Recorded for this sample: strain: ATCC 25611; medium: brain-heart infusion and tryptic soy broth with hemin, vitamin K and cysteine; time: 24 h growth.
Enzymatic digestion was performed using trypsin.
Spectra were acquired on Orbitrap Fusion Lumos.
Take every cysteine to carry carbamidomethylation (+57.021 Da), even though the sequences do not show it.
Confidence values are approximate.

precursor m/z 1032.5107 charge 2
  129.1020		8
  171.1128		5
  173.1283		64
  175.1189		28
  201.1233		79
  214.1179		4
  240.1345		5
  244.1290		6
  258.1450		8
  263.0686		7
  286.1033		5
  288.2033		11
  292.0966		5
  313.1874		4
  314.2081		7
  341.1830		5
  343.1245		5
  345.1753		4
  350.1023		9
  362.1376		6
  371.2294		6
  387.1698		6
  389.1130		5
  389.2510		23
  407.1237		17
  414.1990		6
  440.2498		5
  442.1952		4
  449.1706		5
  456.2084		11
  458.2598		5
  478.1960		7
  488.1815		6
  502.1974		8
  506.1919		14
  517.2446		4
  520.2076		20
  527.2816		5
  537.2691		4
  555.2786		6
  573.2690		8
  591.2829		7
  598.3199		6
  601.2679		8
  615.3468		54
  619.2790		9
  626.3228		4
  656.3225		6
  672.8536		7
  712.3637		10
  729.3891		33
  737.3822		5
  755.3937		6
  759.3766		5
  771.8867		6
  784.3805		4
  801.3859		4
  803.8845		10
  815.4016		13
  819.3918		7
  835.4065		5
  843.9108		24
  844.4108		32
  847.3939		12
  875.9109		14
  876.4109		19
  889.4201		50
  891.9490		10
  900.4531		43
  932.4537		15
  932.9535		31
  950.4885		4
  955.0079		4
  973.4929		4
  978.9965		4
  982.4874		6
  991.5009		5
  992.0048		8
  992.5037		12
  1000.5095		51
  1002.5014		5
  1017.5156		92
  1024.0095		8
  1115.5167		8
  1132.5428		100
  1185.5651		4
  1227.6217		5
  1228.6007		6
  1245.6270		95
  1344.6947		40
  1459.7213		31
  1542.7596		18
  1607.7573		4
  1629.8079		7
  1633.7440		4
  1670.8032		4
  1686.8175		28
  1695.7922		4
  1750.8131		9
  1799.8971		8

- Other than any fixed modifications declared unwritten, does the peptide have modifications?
  Yes, list oxidation on M6.

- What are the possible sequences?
    TVIGSM[+15.9949]DVIDKCNPETLR - very high, 99%

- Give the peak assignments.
  171.11: int IG | 173.13: a(2) | 175.12: y(1) | 201.12: b(2) | 240.13: int IGS-H2O | 244.13: int DK | 258.15: int IGS | 263.07: int M[+15.9949]D | 288.20: y(2) | 292.10: int GSM[+15.9949] | 314.21: b(3) | 350.10: int SM[+15.9949]D | 362.14: int M[+15.9949]DV | 371.23: b(4) | 389.25: y(3) | 407.12: int GSM[+15.9949]D | 440.25: b(5)-H2O | 442.20: int NPET | 449.17: int SM[+15.9949]DV | 458.26: b(5) | 517.24: int IDKC | 598.32: y(5)-NH3 | 615.35: y(5) | 656.32: b(7)-CH4SO | 672.85: y(11)²⁺ | 712.36: y(6)-NH3 | 729.39: y(6) | 755.39: b(8)-CH4SO | 771.89: y(13)-CH4SO²⁺ | 801.39: b(8)-H2O | 803.88: y(13)²⁺ | 815.40: y(14)-CH4SO²⁺ | 819.39: b(8) | 843.91: y(15)-CH4SO²⁺ | 844.41: y(15)-CH4SO²⁺ M+1 | 847.39: y(14)²⁺ | 875.91: y(15)²⁺ | 876.41: y(15)²⁺ M+1 | 889.42: y(7) | 900.45: y(16)-CH4SO²⁺ | 932.45: y(16)²⁺ | 932.95: y(16)²⁺ M+1 | 1000.51: prec-CH4SO²⁺ | 1017.52: y(8) | 1115.52: y(9)-NH3 | 1132.54: y(9) | 1227.62: y(10)-H2O | 1228.60: y(10)-NH3 | 1245.63: y(10) | 1344.69: y(11) | 1459.72: y(12) | 1542.76: y(13)-CH4SO | 1686.82: y(15)-CH4SO | 1750.81: y(15) | 1799.90: y(16)-CH4SO

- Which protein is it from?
  Peptidase M16 (CUC04_10990, A0A2G9IDH9), residues 193 to 210 (shared; other genes: 13).